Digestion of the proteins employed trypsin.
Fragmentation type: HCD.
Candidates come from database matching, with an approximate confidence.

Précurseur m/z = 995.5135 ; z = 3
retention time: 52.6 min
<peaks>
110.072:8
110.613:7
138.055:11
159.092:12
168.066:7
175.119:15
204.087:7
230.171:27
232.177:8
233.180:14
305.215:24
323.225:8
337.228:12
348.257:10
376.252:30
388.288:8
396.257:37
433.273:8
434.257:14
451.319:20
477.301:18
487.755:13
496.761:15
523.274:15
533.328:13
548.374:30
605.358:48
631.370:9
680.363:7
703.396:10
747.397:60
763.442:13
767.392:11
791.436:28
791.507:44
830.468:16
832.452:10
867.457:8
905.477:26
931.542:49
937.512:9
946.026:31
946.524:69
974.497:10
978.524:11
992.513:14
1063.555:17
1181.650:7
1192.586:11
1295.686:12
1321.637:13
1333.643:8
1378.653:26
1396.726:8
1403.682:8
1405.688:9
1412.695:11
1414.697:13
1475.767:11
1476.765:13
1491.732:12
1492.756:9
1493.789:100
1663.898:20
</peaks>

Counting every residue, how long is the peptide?
22 amino acid residues.

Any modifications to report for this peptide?
Yep: a TMTpro tag on the N-terminus and a TMTpro tag on K22.

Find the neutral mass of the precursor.
2983.519 Da, found by subtracting 1.00728 from the m/z and multiplying the difference by 3.

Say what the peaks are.
y1 451.319, y2 548.374, y4 791.507, y4++ 396.257, y8 1181.650, y9 1295.686, y10 1396.726, y11 1493.789, y11++ 747.397, y13 1663.898, y13++ 832.452, b1 376.252, b2 477.301, b3 605.358, b4 791.436, b5 905.477, b6 992.513, b7 1063.555, b8 1192.586, b9 1321.637, b10 1378.653, b11 1491.732, y11-H2O 1475.767, y11-NH3 1476.765, b6-H2O 974.497, a1 348.257, a4 763.442, prec++ 1492.756, W immonium 159.092, whole tag 305.215

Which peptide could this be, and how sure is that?
(tmtpro)-ATQWNSAEEGLPTNSTSDSRPK(tmtpro)
P(correct): 99%

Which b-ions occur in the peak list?
b1, b2, b3, b4, b5, b6, b7, b8, b9, b10 and b11.